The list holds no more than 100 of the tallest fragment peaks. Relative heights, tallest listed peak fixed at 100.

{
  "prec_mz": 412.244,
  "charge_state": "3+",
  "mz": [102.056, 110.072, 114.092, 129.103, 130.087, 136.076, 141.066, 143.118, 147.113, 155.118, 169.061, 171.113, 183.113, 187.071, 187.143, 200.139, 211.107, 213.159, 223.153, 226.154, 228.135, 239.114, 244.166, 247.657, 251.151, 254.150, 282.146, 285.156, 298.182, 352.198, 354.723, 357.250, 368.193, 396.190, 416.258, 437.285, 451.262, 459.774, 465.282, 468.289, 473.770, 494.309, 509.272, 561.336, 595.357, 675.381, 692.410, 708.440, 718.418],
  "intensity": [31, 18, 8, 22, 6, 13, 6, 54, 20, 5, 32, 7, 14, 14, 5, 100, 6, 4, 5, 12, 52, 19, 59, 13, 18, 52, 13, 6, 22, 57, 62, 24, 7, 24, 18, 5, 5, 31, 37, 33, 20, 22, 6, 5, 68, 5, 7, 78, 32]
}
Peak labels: 147.113 = y1 | 244.166 = y2 | 357.250 = y3 | 494.309 = y4 | 247.657 = y4++ | 595.357 = y5 | 298.182 = y5++ | 708.440 = y6 | 354.723 = y6++ | 468.289 = y8++ | 187.071 = b2 | 129.103 = y1-H2O | 130.087 = y1-NH3 | 226.154 = y2-H2O | 459.774 = y8-NH3++ | 169.061 = b2-H2O | 282.146 = b3-H2O | 396.190 = b4-H2O | 509.272 = b5-H2O | 102.056 = a1 | 143.118 = internal-GI-CO | 171.113 = internal-GI | 200.139 = internal-IN-CO | 228.135 = internal-IN | 239.114 = internal-TH | 251.151 = internal-HL | 285.156 = internal-GIN | 352.198 = internal-LTH | 465.282 = internal-ILTH | 110.072 = imm H
Matches: {"EGINILTHLPK": "firm, 99%"}
Mods: none
Matched intensity: 81%
Bonds covered: 8 of 10
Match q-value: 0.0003
Protein match: Complement C5 (C5, P06684)
Measured neutral mass: 1233.710 Da
Order not shown by the fragments: E1-G2, N4-I5

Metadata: The sample material stems from Mus musculus. Sample conditions: material: brain. enzyme=trypsin. Measurements were performed with Q Exactive as the instrument.